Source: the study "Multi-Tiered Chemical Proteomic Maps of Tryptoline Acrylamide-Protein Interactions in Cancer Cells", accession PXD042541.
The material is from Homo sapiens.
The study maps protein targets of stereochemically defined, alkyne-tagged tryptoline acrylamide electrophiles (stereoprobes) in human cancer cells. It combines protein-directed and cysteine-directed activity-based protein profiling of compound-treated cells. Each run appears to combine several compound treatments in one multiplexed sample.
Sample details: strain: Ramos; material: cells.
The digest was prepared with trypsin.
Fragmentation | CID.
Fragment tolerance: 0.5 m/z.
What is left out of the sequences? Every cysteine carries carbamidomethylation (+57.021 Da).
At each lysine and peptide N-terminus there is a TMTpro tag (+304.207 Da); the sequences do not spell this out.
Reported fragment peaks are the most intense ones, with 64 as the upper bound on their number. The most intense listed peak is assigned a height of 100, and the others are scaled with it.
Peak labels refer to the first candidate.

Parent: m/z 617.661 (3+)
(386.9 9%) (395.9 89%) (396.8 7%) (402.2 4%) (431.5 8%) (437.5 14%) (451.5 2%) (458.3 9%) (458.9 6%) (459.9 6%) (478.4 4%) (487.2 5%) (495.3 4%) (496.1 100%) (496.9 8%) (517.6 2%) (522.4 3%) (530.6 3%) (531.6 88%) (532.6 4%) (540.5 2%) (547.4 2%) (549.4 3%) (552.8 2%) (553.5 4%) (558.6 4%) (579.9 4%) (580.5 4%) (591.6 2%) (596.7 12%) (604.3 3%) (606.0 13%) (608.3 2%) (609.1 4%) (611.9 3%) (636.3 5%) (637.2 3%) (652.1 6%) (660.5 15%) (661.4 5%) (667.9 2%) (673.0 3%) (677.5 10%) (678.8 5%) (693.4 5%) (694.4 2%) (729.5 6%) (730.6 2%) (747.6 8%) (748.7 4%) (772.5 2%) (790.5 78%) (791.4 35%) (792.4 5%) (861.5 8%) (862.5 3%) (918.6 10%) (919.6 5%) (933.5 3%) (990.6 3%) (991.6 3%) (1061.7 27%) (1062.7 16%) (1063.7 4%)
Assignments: y(4)+ (478.4) | y(5)+ +A (549.4) | y(6)+ +S (636.3) | y(7)+ +G (693.4) | y(8)+ +P (790.5) | y(8)++ (395.9) | y(9)+ +A (861.5) | y(9)++ (431.5) | y(10)+ +G (918.6) | y(12)++ +SW (596.7) | b(2)+ +EL (547.4) | b(3)+ +I (660.5) | b(4)+ +S (747.6) | b(6)+ +WG (990.6) | b(6)++ (496.1) | b(7)+ +A (1061.7) | b(7)++ (531.6) | y(8)-H2O++ (386.9) | b(3)+ isotope (661.4) | y(7)+ isotope (694.4) | b(4)+ isotope (748.7) | y(8)+ isotope (791.4) | y(9)+ isotope (862.5) | y(10)+ isotope (919.6) | b(7)+ isotope (1062.7)
Assignment: ELISWGAPGSADSTR, 99%
Modifications: only the fixed ones
Chemical formula: C74[13C]7H128N20[15N]2O27
Intensity explained: 75%
Source protein: Antigen peptide transporter 1 (TAP1, Q03518)
Protein positions: 115-129